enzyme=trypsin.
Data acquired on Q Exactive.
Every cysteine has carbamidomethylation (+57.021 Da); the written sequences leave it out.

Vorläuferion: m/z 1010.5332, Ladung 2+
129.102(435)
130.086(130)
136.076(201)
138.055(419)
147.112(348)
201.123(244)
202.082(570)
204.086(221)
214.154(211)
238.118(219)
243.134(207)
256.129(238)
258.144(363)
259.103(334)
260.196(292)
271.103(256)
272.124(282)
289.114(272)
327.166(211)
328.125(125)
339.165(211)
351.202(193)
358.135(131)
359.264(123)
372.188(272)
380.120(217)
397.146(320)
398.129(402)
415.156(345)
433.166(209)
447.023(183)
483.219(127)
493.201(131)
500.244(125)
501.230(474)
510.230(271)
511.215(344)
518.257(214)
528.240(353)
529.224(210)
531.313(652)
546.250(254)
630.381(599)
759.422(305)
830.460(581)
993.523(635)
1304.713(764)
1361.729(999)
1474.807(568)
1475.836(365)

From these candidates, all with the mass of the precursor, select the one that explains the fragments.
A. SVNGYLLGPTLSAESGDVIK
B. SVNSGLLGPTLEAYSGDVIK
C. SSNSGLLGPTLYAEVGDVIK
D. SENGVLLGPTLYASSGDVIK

C (SSNSGLLGPTLYAEVGDVIK). b and y ions matched in the spectrum: 4 for A, 4 for B, 14 for C and 4 for D.

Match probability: 0.99
Ions assigned: y13 = 1361.729 | y12 = 1304.713 | y5 = 531.313 | y9 = 993.523 | y6 = 630.381 | y8 = 830.460 | int(SN) = 202.082 | y14 = 1474.807 | y1-H2O = 129.102 | int(SGL) = 258.144 | b6-H2O = 528.240 | y1 = 147.112 | b5-H2O = 415.156 | int(NSG) = 259.103 | y7 = 759.422 | y2 = 260.196 | int(VGD) = 272.124 | b3 = 289.114 | int(NSGL) = 372.188 | b3-H2O = 271.103 | b6 = 546.250 | int(GPT) = 256.129 | int(GPT-H2O) = 238.118 | a6 = 518.257 | b6-NH3 = 529.224 | b5 = 433.166 | immonium Y = 136.076 | b4-H2O = 358.135 | y1-NH3 = 130.086 | y3 = 359.264